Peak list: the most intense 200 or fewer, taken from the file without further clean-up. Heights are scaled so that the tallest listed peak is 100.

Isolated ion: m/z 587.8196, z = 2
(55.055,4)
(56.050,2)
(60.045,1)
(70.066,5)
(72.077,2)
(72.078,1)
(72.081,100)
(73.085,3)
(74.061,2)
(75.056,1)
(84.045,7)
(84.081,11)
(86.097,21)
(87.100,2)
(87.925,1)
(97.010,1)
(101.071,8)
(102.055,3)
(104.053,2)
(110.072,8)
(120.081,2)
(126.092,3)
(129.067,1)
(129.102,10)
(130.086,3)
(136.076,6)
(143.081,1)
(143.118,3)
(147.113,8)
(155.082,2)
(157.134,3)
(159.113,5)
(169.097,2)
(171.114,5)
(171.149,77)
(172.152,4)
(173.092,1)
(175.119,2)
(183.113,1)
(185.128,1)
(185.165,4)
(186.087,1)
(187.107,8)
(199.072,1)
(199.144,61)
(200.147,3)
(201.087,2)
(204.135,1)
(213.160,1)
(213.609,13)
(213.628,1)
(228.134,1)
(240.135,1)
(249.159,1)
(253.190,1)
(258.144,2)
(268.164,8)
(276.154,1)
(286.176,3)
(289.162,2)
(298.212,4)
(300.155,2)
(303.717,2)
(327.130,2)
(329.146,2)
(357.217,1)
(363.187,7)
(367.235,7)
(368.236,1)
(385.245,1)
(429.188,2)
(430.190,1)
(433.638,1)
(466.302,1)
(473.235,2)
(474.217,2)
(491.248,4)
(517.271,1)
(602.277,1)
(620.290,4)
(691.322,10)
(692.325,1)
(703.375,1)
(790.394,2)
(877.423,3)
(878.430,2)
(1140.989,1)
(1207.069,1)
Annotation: 147.113: y1 +K; 276.154: y2 +E; 363.187: y3 +S; 491.248: y4 +Q; 620.290: y5 +E; 691.322: y6 +A; 790.394: y7 +V; 877.423: y8 +S; 199.144: b2 +VV; 298.212: b3 +V; 385.245: b4 +S; 129.102: y1-H2O; 130.086: y1-NH3; 258.144: y2-H2O; 473.235: y4-H2O; 474.217: y4-NH3; 602.277: y5-H2O; 367.235: b4-H2O; 466.302: b5-H2O; 171.149: a2; 143.118: int. VA-CO; 159.113: int. VS-CO; 169.097: int. VS-H2O; 171.114: int. VA; 173.092: int. AE-CO; 187.107: int. VS; 201.087: int. AE; 268.164: int. VVS-H2O; 286.176: int. VVS; 300.155: int. VAE; 329.146: int. AEQ; 60.045: Imm-S; 72.081: Imm-V; 84.045: Imm-E-H2O; 84.081: Imm-K-NH3; 101.071: Imm-Q; 102.055: Imm-E; 73.085: Imm-V+i; 172.152: a2+i; 200.147: b2+i; 368.236: b4-H2O+i; 692.325: y6+i; 878.430: y8+i
Peptide call: VVVSVAEQSEK (prob. 99%)
Calculated mass: 1173.6241 Da
Mass error: +0.5 ppm
Matched intensity: 77%
Bond coverage: 9 of 10
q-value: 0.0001
Protein: Co-chaperonin GroES (groES, A0A3F3H1A1)
Location: 9-19
Order not shown by the fragments: none

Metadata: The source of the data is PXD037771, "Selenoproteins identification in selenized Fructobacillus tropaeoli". Organism of origin: Fructobacillus tropaeoli. Experimental condition: strain: CRL 2034; material: cell-free extract; medium: MRSf; time: 24 h growth; extract: size-exclusion chromatography selenium peak fraction, trypsin digest. The enzyme used for digestion was trypsin. Peptides were fragmented with HCD and the spectra were recorded on Q Exactive HF.